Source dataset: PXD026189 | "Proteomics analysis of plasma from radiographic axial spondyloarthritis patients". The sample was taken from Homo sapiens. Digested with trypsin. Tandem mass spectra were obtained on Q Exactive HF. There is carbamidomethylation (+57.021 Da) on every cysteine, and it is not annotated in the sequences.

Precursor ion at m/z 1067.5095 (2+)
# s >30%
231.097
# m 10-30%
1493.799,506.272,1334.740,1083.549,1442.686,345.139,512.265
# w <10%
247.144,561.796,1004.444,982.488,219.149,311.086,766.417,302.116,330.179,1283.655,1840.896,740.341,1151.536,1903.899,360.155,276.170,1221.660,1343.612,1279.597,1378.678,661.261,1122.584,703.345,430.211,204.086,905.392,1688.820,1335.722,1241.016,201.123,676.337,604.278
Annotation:
231.097: y2
302.116: internal PGM[Oxidation]
345.139: y3
360.155: internal PFD
430.211: internal KPGM[Oxidation]
604.278: internal PFDLM
661.261: internal PGM[Oxidation]PFD
703.345: internal PFDLMV
740.341: b6
905.392: y8-NH3
1279.597: y11-H2O
1343.612: b11
1378.678: b12-CH4SO
1442.686: b12
1688.820: b14
1903.899: b16
Proposed sequence: YFKPGM[Oxidation]PFDLMVFVTNPD
Reliability: 0.55
Other contenders: YFKP[Oxidation]GMPFDLMVFVTNPD, 0.30
Protein match: Complement C3 (C3, P01024)
Measured neutral mass: 2133.004 Da